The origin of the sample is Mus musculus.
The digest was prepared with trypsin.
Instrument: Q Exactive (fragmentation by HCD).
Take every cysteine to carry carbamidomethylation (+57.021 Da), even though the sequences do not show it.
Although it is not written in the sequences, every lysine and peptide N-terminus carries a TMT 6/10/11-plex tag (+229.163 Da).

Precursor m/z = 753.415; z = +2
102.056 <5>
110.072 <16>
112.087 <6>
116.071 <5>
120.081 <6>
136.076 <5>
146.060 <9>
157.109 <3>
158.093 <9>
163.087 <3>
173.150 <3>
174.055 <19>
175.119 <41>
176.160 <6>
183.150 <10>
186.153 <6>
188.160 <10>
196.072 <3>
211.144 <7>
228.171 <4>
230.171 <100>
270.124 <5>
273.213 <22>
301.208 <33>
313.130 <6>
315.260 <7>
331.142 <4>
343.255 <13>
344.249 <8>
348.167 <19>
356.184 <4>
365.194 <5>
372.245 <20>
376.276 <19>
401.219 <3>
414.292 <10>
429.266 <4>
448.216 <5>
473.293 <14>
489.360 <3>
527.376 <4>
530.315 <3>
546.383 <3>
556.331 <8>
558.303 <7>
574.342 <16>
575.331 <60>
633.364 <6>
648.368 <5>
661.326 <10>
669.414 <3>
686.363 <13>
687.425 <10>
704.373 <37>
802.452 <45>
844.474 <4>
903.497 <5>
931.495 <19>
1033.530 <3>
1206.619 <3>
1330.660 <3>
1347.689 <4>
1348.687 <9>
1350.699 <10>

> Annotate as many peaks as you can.
230.171 is whole tag | 575.331 is y4 | 802.452 is b6 | 175.119 is y1 | 704.373 is y5 | 301.208 is b1 | 273.213 is a1 | 372.245 is b2 | 931.495 is b7 | 348.167 is y2-NH3 | 574.342 is b4 | 473.293 is b3 | 686.363 is y5-H2O | 183.150 is PI-CO internal | 687.425 is b5 | 158.093 is y1-NH3 | 344.249 is a2 | 556.331 is b4-H2O | 211.144 is PI internal | 558.303 is y4-NH3 | 112.087 is imm. R-NH3 | 102.056 is imm. E | 365.194 is y2 | 903.497 is a7 | 401.219 is PIW[+3.9949] internal | 1033.530 is y8 | 669.414 is b5-H2O | 157.109 is y1-H2O

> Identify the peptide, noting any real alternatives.
AATTLDEPIW[+3.9949]R (fairly confident)

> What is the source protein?
Synaptopodin 2-like protein (Synpo2l, Q8BWB1), residues 910 to 920.